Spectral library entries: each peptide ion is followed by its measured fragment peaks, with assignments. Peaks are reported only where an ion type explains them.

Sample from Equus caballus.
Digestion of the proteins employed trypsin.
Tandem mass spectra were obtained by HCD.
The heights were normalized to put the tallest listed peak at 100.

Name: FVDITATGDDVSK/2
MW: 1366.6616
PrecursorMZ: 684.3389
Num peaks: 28
147.113 11 y1
173.093 4 internal TA
187.145 3 internal IT-28
197.129 5 internal IT-18
201.123 26 internal DI-28
215.140 8 internal IT
216.135 3 y2-18
219.149 100 a2
229.119 7 internal DI
234.145 18 y2
247.144 35 b2
288.083 5 internal GDD
312.156 7 internal DIT-18
330.165 8 internal DIT
333.213 9 y3
345.142 3 internal ATGD
362.171 62 b3
389.129 16 internal TGDD
448.238 14 y4
563.268 5 y5
620.288 18 y6
721.337 29 y7
792.373 24 y8
875.411 6 y9-18
893.423 43 y9
1006.498 10 y10
1103.521 4 y11-18
1121.532 25 y11
How sure: 99%

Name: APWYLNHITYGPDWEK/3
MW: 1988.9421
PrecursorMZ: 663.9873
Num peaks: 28
141.102 48 a2
147.113 29 y1
159.092 100 immonium W
169.097 27 b2
213.087 10 internal PD
252.109 13 internal NH
256.144 30 internal PW-28
258.145 20 y2-18
270.108 18 internal GPD
276.155 12 y2
284.139 39 internal PW
322.155 22 internal WY-28
350.149 11 internal WY
365.193 18 internal LNH
447.204 15 internal PWY
462.235 41 y3
528.258 10 internal YLNH
623.300 9 y10(2+)
674.318 32 y5
731.337 55 y6
745.370 9 b6
811.390 16 internal PWYLNH
818.398 11 y13(2+)
882.420 12 b7
894.401 34 y7
995.446 71 y8
1108.530 23 y9
1245.591 9 y10
How sure: 99%

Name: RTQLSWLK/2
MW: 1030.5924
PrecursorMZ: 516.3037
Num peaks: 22
147.113 64 y1
159.092 90 immonium W
242.186 5 y2-18
246.123 4 internal SW-28
260.197 25 y2
274.119 5 internal SW
293.669 5 b5(2+)
377.704 7 b6-18(2+)
386.214 13 b3
471.304 13 a4
499.299 20 b4
533.309 4 y4
558.334 13 a5
568.321 26 b5-18
586.331 88 b5
744.415 95 a6
754.401 8 b6-18
755.384 7 b6-17
756.437 13 y6-18
772.410 100 b6
857.499 68 a7
885.496 26 b7
How sure: 98%

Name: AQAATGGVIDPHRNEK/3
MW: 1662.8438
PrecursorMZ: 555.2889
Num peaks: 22
147.113 12 y1
172.108 3 a2
183.076 30 b2-17
200.103 42 b2
214.118 7 internal GGV
216.099 11 internal TGG
254.114 3 b3-17
258.144 3 y2-18
271.140 16 b3
315.168 9 internal TGGV
381.706 3 y6-18(2+)
390.710 26 y6(2+)
546.299 9 y4
611.319 7 y11(2+)
634.309 4 internal PHRNE
661.840 14 y12(2+)
683.359 10 y5
732.885 8 y14(2+)
763.390 12 y6-17
780.411 100 y6
895.439 18 y7
1008.511 13 y8
How sure: 99%